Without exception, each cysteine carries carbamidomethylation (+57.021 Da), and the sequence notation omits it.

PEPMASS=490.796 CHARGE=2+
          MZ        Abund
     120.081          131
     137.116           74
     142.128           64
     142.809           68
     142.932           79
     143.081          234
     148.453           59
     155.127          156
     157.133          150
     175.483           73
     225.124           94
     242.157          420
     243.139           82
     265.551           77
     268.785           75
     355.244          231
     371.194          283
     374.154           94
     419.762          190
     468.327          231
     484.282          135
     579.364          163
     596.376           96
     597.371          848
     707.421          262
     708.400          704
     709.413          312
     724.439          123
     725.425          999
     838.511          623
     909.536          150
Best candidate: AALQELLSK(+8.01) 99%
Modified residues: a heavy SILAC label on K9 | Matched intensity: 76% | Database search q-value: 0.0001 | Protein match: Small ribosomal subunit protein eS25 (RPS25, P62851) | Position in protein: 86-94 | Taxon: Homo sapiens | Precursor neutral mass: 979.577 Da | Order not fixed by the main ion series: none
Labelled peaks: y1 at 155.127 | y2 at 242.157 | y3 at 355.244 | y4 at 468.327 | y5 at 597.371 | y6 at 725.425 | y7 at 838.511 | y7²⁺ at 419.762 | y8 at 909.536 | b2 at 143.081 | y1-H2O at 137.116 | y5-H2O at 579.364 | y6-H2O at 707.421 | y6-NH3 at 708.400 | int. LQE at 371.194

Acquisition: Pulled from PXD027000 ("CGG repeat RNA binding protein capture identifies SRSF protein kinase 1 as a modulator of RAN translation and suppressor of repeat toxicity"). The sample was prepared from Homo sapiens. Recorded for this sample: strain: HEK293T; material: cells; extract: FLAG pull-down of PP7-tagged RNA. Protease: trypsin. MS2 spectra: HCD, acquired on Orbitrap Fusion.